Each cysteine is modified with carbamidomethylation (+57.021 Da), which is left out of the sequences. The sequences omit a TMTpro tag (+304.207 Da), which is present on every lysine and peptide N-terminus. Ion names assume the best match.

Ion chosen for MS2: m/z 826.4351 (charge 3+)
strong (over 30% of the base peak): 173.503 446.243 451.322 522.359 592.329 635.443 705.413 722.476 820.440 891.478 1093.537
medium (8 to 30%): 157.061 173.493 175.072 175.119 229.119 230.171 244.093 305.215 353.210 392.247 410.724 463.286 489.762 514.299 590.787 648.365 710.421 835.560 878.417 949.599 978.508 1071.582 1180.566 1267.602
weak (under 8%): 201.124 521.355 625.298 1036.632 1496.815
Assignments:
- internal-SS-H2O, 157.06
- internal-SS, 175.07
- internal-LS, 201.12
- internal-LD, 229.12
- intact tag, 305.22
- b1, 392.25
- y1, 451.32
- b2, 463.29
- y2, 522.36
- b3, 592.33
- y3, 635.44
- b4, 705.41
- y4, 722.48
- b5, 820.44
- y5, 835.56
- b6, 891.48
- y6, 949.60
- b7, 978.51
- y7, 1036.63
- b8, 1093.54
- b9, 1180.57
- b10, 1267.60
Hits: {"SAELDASDSSSSSNLSLAK": "almost certain"}
PTMs: only the fixed ones; Molecular formula: C90[13C]14H175N23[15N]4O41; Backbone bonds with an ion: 17 of 18; Protein: MAP/microtubule affinity-regulating kinase 3 (Mark3, Q03141); Residues: 368-386; Taxon: Mus musculus; Observed mass: 2476.283 Da

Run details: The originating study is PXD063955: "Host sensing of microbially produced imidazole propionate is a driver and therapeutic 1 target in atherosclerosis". Taxon: Mus musculus. Proteolytic enzyme: trypsin. These are HCD spectra acquired on Orbitrap Fusion.